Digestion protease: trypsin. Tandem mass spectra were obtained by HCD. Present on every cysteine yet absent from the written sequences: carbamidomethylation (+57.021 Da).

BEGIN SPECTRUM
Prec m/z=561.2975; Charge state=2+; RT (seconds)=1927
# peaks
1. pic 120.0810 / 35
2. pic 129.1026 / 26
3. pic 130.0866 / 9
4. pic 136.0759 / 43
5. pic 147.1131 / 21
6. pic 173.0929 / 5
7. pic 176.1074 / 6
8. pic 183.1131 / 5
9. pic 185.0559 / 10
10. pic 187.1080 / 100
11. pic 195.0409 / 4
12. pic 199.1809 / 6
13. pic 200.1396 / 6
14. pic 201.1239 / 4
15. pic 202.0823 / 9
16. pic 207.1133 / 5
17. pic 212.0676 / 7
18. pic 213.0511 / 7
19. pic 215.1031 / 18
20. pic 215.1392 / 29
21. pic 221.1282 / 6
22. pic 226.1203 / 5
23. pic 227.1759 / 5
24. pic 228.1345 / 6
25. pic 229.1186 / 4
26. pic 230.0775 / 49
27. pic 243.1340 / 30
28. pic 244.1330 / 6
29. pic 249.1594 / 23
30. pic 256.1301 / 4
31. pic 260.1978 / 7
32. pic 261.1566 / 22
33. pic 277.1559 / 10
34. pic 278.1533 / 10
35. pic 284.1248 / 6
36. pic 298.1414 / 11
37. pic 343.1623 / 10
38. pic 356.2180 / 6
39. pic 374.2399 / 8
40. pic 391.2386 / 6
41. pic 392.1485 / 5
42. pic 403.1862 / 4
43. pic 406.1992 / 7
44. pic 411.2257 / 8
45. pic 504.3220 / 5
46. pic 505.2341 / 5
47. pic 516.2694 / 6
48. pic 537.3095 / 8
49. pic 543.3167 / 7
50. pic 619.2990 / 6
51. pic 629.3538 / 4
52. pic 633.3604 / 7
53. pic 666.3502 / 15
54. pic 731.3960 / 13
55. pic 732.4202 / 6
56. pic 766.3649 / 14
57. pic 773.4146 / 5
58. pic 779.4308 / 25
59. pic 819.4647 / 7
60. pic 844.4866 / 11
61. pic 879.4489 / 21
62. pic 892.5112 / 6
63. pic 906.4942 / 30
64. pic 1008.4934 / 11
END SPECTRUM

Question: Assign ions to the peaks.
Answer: {"y1 +K": 147.11, "y2 +N": 261.16, "y3 +I": 374.24, "y4 +Y": 537.31, "y5 +E": 666.35, "y6 +L": 779.43, "y7 +I": 892.51, "b2 +DN": 230.08, "b3 +I": 343.16, "y1-H2O": 129.10, "y1-NH3": 130.09, "y2-NH3": 244.13, "b2-H2O": 212.07, "b2-NH3": 213.05, "a2": 202.08, "internal-ILE": 356.22, "internal-LEY": 406.20, "immonium Y": 136.08}

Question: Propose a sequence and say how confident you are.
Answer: DNILEYINK
P(correct): 99%
Other contenders: -

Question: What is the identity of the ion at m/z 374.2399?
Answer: The annotation at m/z 374.2399 is y3, which stands for the last 3 residues (INK), charge 1+.

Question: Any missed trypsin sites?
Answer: No site was missed.

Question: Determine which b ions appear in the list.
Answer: b2 and b3.